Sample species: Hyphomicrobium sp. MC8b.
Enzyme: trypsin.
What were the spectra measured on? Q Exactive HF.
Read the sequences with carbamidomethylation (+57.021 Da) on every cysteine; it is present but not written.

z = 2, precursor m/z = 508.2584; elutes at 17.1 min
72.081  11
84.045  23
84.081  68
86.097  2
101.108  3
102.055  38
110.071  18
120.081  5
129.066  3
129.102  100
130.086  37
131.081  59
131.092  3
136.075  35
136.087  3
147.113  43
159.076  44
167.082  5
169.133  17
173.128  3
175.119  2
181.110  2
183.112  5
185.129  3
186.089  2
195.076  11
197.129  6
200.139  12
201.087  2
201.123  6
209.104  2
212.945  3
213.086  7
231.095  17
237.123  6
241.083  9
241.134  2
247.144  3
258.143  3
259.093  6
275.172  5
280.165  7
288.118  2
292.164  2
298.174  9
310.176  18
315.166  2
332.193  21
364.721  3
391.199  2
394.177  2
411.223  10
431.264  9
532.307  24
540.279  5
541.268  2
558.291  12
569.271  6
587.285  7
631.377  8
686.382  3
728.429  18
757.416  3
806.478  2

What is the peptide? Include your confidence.
EEAKFTYK, probability 99%

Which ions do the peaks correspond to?
* 147.113 = y1
* 310.176 = y2
* 411.223 = y3
* 558.291 = y4
* 686.382 = y5
* 757.416 = y6
* 259.093 = b2
* 129.102 = y1-H2O
* 130.086 = y1-NH3
* 292.164 = y2-H2O
* 540.279 = y4-H2O
* 541.268 = y4-NH3
* 241.083 = b2-H2O
* 587.285 = b5-H2O
* 102.055 = a1
* 231.095 = a2
* 84.045 = imm(E-H2O)
* 84.081 = imm(K-NH3)
* 101.108 = imm(K)
* 120.081 = imm(F)
* 136.075 = imm(Y)